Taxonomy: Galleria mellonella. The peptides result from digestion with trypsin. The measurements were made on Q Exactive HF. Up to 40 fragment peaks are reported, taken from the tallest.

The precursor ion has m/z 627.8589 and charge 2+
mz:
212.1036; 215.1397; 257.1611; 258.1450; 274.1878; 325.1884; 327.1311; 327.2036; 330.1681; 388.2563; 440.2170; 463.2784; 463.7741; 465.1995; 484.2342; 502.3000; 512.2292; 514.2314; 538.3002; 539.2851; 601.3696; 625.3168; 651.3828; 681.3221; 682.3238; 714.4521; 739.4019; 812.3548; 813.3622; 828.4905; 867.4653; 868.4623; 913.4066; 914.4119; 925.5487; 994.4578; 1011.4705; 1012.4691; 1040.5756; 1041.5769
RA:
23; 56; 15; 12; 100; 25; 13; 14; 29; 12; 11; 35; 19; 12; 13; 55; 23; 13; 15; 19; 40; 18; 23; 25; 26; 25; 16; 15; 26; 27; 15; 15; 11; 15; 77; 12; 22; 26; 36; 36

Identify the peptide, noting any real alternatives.
1) TLDPNLVNIQK (high)

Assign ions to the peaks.
mz,ion
212.1036,internal-PN
215.1397,b2+
257.1611,y2-H2O+
258.1450,y2-NH3+
325.1884,internal-PNL
327.1311,internal-DPN
327.2036,internal-NLV
330.1681,b3+
388.2563,y3+
440.2170,internal-LDPN
463.2784,y8++
502.3000,y4+
538.3002,internal-PNLVN
601.3696,y5+
651.3828,internal-PNLVNI
714.4521,y6+
828.4905,y7+
867.4653,b8+
868.4623,b8+ 13C
925.5487,y8+
1040.5756,y9+
1041.5769,y9+ 13C

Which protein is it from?
Arylphorin-like (LOC113516215, A0ABM3N0F0), residues 29 to 39; the same sequence is also encoded elsewhere (other genes: 1).

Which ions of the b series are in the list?
b2, b3 and b8.